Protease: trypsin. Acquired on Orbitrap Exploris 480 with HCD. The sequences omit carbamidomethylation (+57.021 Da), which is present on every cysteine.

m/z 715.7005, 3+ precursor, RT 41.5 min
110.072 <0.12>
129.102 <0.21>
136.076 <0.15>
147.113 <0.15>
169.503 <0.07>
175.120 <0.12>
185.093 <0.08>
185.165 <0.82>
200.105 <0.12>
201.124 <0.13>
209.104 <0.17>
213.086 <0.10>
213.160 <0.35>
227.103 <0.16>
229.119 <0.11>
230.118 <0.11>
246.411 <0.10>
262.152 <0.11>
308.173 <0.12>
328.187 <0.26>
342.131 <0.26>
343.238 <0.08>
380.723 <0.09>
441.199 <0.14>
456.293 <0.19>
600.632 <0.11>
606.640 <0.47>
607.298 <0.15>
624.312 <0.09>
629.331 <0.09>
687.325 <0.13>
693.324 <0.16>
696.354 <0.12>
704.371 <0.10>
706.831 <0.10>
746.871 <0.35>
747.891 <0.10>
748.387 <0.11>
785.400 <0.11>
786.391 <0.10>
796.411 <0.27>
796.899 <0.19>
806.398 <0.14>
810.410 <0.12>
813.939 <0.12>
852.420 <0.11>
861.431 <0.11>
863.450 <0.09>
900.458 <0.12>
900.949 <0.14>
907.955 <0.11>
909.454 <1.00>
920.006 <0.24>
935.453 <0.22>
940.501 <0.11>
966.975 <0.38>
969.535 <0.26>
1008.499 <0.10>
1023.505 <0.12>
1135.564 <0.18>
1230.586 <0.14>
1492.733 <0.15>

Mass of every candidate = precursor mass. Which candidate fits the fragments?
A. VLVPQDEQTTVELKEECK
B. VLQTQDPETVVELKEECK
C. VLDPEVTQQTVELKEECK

C fits best.

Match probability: 0.99
Interpreted peaks: y15 2+ (909.454), a2 (185.165), y15 3+ (606.640), y16 2+ (966.975), y12 2+ (746.871), b2 (213.160), y13 2+ (796.411), internal DPE (342.131), b3 (328.187), y7 (935.453), y1-H2O (129.102), y9 (1135.564), y5 (693.324), internal PE (227.103), y12 (1492.733), y1 (147.113), y15-NH3 2+ (900.949), internal DPEV (441.199), internal VT (201.124), y11 2+ (696.354), y17 2+ (1023.505), y15-H2O 2+ (900.458), internal LD (229.119), y14-NH3 2+ (852.420), internal DP (213.086), internal DP-CO (185.093)